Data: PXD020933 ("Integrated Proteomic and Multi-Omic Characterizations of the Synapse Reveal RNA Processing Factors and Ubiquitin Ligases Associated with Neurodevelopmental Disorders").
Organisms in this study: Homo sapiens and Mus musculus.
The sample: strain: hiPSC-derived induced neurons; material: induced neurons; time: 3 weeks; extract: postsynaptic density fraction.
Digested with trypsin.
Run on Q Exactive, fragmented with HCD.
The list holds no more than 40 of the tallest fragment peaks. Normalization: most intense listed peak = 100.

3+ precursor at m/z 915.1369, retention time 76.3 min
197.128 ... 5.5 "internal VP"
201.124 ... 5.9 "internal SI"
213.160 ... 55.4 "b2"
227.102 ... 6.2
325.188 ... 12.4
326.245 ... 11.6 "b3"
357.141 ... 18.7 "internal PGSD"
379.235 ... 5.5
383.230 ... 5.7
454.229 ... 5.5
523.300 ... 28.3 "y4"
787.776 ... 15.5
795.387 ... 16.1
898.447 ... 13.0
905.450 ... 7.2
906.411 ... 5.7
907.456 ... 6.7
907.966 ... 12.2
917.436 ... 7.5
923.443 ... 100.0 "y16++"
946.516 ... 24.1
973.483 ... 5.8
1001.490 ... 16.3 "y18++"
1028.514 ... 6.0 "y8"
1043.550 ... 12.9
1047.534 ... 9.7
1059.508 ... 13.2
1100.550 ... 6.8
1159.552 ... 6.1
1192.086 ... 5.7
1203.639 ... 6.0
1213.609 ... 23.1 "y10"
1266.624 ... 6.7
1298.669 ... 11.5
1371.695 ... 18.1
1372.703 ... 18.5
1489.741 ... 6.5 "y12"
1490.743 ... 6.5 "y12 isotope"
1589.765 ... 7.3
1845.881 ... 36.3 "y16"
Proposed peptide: VILTSIDGVPGSDYINANYIDGYRK (uncertain, 45%); or VLLTSIDGVPGSDYINANYIDGYRK (uncertain, 45%)